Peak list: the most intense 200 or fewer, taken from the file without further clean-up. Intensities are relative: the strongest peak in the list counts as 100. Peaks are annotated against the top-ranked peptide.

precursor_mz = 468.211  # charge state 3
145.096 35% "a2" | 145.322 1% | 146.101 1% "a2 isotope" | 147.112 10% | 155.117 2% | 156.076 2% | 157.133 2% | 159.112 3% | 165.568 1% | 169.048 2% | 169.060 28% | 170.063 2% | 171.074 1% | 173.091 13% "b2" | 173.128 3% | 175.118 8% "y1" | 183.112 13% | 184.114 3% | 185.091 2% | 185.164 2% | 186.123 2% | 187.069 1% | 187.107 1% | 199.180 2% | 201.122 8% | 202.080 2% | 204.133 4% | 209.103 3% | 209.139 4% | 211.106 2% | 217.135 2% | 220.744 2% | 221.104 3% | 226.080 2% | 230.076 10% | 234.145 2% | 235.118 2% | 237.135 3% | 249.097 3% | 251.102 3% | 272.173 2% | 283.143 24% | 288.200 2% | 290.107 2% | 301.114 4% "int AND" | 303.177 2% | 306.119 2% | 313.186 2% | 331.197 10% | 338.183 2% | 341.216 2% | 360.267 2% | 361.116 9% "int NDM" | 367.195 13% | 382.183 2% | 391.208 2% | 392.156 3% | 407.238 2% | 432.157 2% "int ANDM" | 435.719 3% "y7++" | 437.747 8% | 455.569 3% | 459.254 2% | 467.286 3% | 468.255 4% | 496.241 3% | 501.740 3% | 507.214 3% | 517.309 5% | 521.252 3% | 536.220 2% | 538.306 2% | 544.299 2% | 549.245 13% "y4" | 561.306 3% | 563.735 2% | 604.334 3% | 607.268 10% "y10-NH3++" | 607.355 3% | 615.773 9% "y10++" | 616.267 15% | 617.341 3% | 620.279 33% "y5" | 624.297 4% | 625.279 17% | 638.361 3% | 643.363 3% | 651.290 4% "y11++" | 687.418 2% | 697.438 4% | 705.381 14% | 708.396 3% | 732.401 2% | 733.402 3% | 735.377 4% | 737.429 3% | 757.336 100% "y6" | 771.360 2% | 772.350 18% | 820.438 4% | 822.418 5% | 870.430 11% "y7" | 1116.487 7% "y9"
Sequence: TANDMIHAENMR (high)
Mods: none | Calculated mass: 1401.6129 Da | Explained intensity: 41% | Backbone bonds with an ion: 8 of 11 | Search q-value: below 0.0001 | From protein: Moesin (MSN, P26038) | Stretches of unproven order: D4-M5, E9-M11

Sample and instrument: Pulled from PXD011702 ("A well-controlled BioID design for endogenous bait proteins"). The specimen is from Homo sapiens. Sample conditions: strain: HCT116; material: cells; treatment: doxorubicin and biotin; dose: doxorubicin 1 µM; biotin 50 µM; time: 24 h; medium: McCoy's 5A with dialyzed FBS; extract: streptavidin enrichment of biotinylated proteins. Proteins were cut into peptides with trypsin. Acquisition was done on Q Exactive. Charge deconvolution was applied to those fragments whose charge was readable.